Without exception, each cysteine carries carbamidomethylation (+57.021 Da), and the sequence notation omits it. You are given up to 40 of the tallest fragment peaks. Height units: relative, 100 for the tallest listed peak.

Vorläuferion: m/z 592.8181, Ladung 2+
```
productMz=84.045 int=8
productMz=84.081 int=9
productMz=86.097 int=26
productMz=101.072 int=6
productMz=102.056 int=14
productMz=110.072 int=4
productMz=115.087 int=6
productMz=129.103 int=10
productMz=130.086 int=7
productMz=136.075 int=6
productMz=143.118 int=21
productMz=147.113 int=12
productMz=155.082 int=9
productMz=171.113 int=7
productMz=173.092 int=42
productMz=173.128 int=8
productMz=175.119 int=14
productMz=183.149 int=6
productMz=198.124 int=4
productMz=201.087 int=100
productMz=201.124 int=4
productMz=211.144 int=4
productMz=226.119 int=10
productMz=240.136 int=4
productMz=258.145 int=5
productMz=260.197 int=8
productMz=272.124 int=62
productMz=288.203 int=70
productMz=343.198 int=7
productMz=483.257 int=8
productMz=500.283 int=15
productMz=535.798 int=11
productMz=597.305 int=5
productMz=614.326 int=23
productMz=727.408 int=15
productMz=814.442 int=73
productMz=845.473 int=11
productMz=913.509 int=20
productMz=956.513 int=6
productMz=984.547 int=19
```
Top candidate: AEAVSINPDIR (prob. 0.99)
PTMs: none
Molecular formula: C50H85N15O18
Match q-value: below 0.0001
Assigned peaks:
- 84.045: immonium E-H2O
- 86.097: immonium L/I
- 102.056: immonium E
- 143.118: internal AV-CO
- 171.113: internal AV
- 173.092: a2
- 173.128: internal SI-CO
- 175.119: y1
- 201.087: b2
- 201.124: internal SI
- 240.136: internal AVS-H2O
- 258.145: internal AVS
- 272.124: b3
- 288.203: y2
- 483.257: y4-NH3
- 500.283: y4
- 597.305: y5-NH3
- 614.326: y5
- 727.408: y6
- 814.442: y7
- 913.509: y8
- 984.547: y9

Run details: Material from Glycine max was analysed. Soybean seeds were inoculated with the rhizobacteria Rhizobium sp. SL42, Hydrogenophaga sp. SL48, or both, with or without Bradyrhizobium japonicum, and grown under optimal or 150 mM NaCl conditions. Leaf proteomes were compared between inoculated and control plants to study growth promotion and salt stress responses. Sample conditions: material: leaf; setting: growth chamber, vermiculite; time: 28 days after planting. The protein sample was treated with trypsin for digestion. Spectra were acquired on Q Exactive HF.